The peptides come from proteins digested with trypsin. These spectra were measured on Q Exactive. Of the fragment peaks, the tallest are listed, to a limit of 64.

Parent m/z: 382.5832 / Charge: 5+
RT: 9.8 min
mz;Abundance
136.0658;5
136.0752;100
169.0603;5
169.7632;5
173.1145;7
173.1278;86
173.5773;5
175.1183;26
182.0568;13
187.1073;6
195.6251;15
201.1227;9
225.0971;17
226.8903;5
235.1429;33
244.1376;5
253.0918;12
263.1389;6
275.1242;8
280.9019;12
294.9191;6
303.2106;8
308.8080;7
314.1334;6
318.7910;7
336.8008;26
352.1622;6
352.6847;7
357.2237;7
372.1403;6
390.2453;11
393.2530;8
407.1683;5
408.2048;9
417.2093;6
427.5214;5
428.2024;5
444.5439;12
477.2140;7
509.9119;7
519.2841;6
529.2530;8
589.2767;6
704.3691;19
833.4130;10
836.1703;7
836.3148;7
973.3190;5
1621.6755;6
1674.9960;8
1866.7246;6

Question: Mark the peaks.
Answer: y1 (175.1183), y2 (303.2106), y3 (390.2453), y3^2 (195.6251), y4 (519.2841), y6 (704.3691), y6^2 (352.6847), y7 (833.4130), y7^2 (417.2093), y9^2 (529.2530), y11^3 (444.5439), b2 (201.1227), y7-H2O^2 (408.2048), y10-NH3^2 (589.2767), a2 (173.1278), int HS (225.0971), int YV-CO (235.1429), int DH (253.0918), int YV (263.1389), int HH (275.1242), int VDH (352.1622), immonium Y (136.0752)

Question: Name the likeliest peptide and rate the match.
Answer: SIYVDHHSHEGQESKR (confident)

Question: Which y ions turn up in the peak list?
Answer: y1, y2, y3, y4, y6, y7, y9 and y11.

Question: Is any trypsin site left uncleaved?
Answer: Missed cleavages: 1; C-terminal to K15.

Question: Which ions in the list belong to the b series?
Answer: b2.